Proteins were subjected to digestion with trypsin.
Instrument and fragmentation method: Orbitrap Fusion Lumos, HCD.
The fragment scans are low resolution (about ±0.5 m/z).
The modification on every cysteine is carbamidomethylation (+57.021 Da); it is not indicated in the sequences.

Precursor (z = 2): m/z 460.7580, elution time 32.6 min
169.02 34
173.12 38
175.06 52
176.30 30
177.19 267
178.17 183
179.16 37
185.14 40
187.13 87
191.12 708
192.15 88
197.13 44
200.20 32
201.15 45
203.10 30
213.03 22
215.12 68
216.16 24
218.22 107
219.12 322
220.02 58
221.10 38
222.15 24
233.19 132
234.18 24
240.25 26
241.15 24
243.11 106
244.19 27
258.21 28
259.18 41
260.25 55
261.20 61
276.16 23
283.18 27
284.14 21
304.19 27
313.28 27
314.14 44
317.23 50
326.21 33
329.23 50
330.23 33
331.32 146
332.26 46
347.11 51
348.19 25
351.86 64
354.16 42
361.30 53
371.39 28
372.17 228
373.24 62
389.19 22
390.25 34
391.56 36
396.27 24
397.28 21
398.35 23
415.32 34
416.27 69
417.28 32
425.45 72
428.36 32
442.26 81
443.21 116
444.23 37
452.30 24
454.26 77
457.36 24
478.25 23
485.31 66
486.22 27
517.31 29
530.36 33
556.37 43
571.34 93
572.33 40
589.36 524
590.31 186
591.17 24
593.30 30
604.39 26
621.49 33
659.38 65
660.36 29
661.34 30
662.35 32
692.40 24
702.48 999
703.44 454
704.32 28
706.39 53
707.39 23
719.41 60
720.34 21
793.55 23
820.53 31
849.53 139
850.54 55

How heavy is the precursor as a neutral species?
Evaluating 2 × (m/z − 1.00728) gives 919.501 Da.

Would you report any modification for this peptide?
No modifications to list.

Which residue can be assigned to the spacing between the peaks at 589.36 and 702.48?
gap=113.12; residue=leucine or isoleucine (L/I); residue mass=113.08

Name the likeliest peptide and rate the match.
  AFIEELAK, confident, 98%

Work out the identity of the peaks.
702.48 (y6); 191.12 (a2); 589.36 (y5); 219.12 (b2); 331.32 (y3); 849.53 (y7); 443.21 (b4-H2O or y4-NH3); 218.22 (y2); 571.34 (y5-H2O); 442.26 (y4-H2O); 850.54 (y7 M+1); 200.20 (y2-H2O); 313.28 (y3-H2O)

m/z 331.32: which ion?
Peak at m/z 331.32, assigned y3: the last 3 residues (LAK), charge 1+.

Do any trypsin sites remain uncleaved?
No site was missed.

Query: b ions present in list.
b2.